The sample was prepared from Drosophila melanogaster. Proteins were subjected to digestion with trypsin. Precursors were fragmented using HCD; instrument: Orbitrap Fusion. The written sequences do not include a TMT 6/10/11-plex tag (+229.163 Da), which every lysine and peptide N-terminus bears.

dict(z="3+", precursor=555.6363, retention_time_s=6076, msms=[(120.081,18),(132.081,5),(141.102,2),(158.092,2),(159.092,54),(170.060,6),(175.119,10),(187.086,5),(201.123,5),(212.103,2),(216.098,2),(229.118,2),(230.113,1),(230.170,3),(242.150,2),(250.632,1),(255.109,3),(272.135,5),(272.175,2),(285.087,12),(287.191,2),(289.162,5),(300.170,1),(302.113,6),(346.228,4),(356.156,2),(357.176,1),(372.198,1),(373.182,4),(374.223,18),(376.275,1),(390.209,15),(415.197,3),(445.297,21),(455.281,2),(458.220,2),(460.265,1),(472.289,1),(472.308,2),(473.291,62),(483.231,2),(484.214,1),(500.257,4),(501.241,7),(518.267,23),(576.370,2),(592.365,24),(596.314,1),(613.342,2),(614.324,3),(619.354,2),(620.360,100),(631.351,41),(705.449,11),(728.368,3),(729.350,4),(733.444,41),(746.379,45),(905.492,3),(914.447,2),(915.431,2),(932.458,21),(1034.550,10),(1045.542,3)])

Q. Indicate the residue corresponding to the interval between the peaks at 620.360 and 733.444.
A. The residue mass of leucine or isoleucine (L/I) is 113.084, which matches the gap of 113.084.

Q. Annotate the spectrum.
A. 175.119 is y1+, 289.162 is y2+, 390.209 is y3+, 518.267 is y4+, 631.351 is y5+, 746.379 is y6+, 932.458 is y7+, 1045.542 is y8+, 287.191 is b1+, 374.223 is b2+, 473.291 is b3+, 620.360 is b4+, 733.444 is b5+, 1034.550 is b7+, 158.092 is y1-NH3+, 272.135 is y2-NH3+, 372.198 is y3-H2O+, 373.182 is y3-NH3+, 500.257 is y4-H2O+, 501.241 is y4-NH3+, 250.632 is y4-H2O++, 613.342 is y5-H2O+, 614.324 is y5-NH3+, 728.368 is y6-H2O+, 729.350 is y6-NH3+, 914.447 is y7-H2O+, 915.431 is y7-NH3+, 458.220 is y7-NH3++, 455.281 is b3-H2O+, 346.228 is a2+, 445.297 is a3+, 592.365 is a4+, 705.449 is a5+, 201.123 is internal DL-CO, 212.103 is internal QT-H2O, 216.098 is internal TN, 229.118 is internal DL, 230.113 is internal QT, 242.150 is internal LQ, 272.175 is internal LW-CO, 300.170 is internal LW, 302.113 is internal WD, 357.176 is internal DLQ, 415.197 is internal LWD, 120.081 is immonium F, 159.092 is immonium W, 230.170 is cleaved tag

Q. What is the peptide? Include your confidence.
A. GSVFLWDLQTNR
Assignment confidence: 99%
Other contenders: none close

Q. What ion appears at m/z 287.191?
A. The peak at m/z 287.191 is the ion b1+, which here means the first residue (G), charge 1+.

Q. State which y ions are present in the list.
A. y1, y2, y3, y4, y5, y6, y7 and y8.

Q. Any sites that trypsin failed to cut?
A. Zero missed sites.

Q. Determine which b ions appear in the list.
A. b1, b2, b3, b4, b5 and b7.